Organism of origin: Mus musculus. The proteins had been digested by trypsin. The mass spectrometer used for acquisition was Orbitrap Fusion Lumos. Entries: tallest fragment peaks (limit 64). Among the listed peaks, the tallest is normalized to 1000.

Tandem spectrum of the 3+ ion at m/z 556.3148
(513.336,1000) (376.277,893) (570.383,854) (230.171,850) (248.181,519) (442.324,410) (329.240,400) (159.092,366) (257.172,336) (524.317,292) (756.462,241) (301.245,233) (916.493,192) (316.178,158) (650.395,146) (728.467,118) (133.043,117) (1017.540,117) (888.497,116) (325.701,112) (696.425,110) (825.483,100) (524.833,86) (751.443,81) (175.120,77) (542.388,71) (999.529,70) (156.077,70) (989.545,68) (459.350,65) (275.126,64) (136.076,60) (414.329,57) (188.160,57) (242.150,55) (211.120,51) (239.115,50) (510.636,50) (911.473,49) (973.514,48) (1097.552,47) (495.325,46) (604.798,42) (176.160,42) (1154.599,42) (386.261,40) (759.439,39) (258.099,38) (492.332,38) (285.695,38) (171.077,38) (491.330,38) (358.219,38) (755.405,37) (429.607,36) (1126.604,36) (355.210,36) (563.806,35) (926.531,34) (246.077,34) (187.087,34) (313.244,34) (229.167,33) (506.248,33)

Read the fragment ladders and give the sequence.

Precursor: m/z 556.3148; charge: 3+; neutral mass: 1665.923 Da.

y series read C-terminus first; origin at water plus a proton (19.018):
y1 376.277: +357.259 = K(+229.16)
y2 513.336: +137.059 = H
y3 650.395: +137.059 = H
y4 751.443: +101.048 = T
y5 911.473: +160.030 = C(+57.02)
y6 1097.552: +186.079 = W
What is left from the last y ion to MH+: 569.38 = a stretch that the mass alone does not identify

Starting from a proton (1.007), the b series reads from the N-terminus:
b1 329.240: +328.233 = V with the terminal +229.16
b2 442.324: +113.084 = L/I
b3 570.383: +128.059 = Q
b4 756.462: +186.079 = W
b5 916.493: +160.031 = C(+57.02)
b6 1017.540: +101.047 = T
b7 1154.599: +137.059 = H
What is left from the last b ion to MH+ less water: 494.32 = perhaps H + K(+229.16) (order unknown)

Match = [TMT6plex]-VIQWC[Carbamidomethyl]THHK[TMT6plex], mass (calc.) = 1665.918 Da. The masses do not tell L from I, so that choice is not read from the ladders.

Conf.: confident, 99%
Annotation: 513.34 is y2 | 376.28 is y1 | 570.38 is b3 | 230.17 is tag ion | 442.32 is b2 | 329.24 is b1 | 159.09 is W immonium | 257.17 is y2++ | 756.46 is b4 | 301.25 is a1 | 916.49 is b5 | 650.40 is y3 | 728.47 is a4 | 133.04 is C(cam) immonium | 1017.54 is b6 | 888.50 is a5 | 325.70 is y3++ | 751.44 is y4 | 542.39 is a3 | 999.53 is b6-H2O | 989.55 is a6 | 275.13 is internal-HH | 414.33 is a2 | 242.15 is internal-IQ | 211.12 is internal-TH-CO | 239.12 is internal-TH | 911.47 is y5 | 1097.55 is y6 | 495.33 is y2-H2O | 604.80 is y7-NH3++ | 1154.60 is b7 | 1126.60 is a7